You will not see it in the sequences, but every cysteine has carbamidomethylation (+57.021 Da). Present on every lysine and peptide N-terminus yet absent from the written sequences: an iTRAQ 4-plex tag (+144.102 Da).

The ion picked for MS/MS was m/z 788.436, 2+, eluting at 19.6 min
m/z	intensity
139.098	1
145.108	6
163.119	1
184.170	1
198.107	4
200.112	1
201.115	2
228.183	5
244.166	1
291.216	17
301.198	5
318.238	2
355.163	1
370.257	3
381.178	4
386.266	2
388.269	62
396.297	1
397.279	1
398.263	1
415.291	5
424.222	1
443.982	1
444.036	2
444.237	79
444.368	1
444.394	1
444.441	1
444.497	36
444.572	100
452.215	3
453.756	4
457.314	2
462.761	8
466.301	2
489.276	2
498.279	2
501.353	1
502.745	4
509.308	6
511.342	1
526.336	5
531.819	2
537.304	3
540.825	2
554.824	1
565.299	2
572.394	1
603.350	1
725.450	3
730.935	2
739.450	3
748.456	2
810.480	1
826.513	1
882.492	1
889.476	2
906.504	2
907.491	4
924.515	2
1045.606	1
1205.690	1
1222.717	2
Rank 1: RRS[Phospho]PPADAIPK
Certainty: 0.99
Calculated monoisotopic mass: 1574.8538 Da; Matched intensity: 29%; Bond coverage: 5 of 10; Protein match: Regulator of chromosome condensation (RCC1, P18754); Organism: Homo sapiens; Observed mass: 1574.857 Da
Explained peaks:
intact tag	145.108
y1	291.216
internal PADA	355.163
y2-H2O	370.257
internal PPAD	381.178
y2	388.269
internal PPADA	452.215
b7-H3PO4 2+	453.756
b2	457.314
b8-H3PO4 2+	489.276
y3	501.353
b7 2+	502.745
b3-H3PO4	526.336
internal PPADAI	565.299
y4	572.394
parent-H3PO4 2+	739.450
b7-H3PO4	906.504

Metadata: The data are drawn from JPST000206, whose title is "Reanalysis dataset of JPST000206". Species of origin: Homo sapiens. Recorded for this sample: strain: HCT116; material: cells; extract: IMAC phosphopeptide enrichment; itraq mix: metastatic clone (116, 117) and non-metastatic parent clone (114, 115). The enzyme used for digestion was trypsin. Source instrument: LTQ Orbitrap Velos.